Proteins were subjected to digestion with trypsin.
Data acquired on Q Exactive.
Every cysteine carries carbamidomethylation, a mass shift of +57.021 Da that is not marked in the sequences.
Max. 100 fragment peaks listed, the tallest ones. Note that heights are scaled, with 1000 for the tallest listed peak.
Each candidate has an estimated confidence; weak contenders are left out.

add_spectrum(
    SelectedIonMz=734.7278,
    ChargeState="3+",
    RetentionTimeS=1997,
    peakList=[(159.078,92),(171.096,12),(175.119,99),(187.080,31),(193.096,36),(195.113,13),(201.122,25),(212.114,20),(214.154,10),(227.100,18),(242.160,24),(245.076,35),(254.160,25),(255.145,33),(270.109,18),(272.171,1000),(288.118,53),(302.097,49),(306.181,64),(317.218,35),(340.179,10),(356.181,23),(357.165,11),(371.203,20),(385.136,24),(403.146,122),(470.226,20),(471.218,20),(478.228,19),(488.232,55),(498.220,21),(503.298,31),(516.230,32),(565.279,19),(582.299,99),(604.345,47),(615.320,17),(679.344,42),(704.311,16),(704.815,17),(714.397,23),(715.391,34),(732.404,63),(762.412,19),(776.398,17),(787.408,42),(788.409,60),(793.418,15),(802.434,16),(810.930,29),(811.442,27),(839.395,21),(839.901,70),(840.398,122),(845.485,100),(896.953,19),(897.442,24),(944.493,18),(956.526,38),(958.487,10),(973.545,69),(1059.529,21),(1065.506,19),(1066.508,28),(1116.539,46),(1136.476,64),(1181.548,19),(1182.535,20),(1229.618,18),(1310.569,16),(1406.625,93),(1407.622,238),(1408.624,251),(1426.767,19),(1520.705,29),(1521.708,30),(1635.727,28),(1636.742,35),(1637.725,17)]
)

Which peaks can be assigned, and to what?
317.218 y3 | 503.298 y4 | 604.345 y5 | 732.404 y6 | 845.485 y7 | 973.545 y8 | 1426.767 y13 | 762.412 y14++ | 371.203 b3 | 582.299 b5 | 679.344 b6 | 340.179 b6++ | 776.398 b7 | 944.493 b9 | 1059.529 b10 | 1116.539 b11 | 1229.618 b12 | 615.320 b12++ | 714.397 y6-H2O | 956.526 y8-NH3 | 802.434 y15-NH3++ | 478.228 internal-PPPAD

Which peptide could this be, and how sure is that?
KNQPNPPPADGLQLQTWGLK
ID confidence: confident, 99%
Next best: none close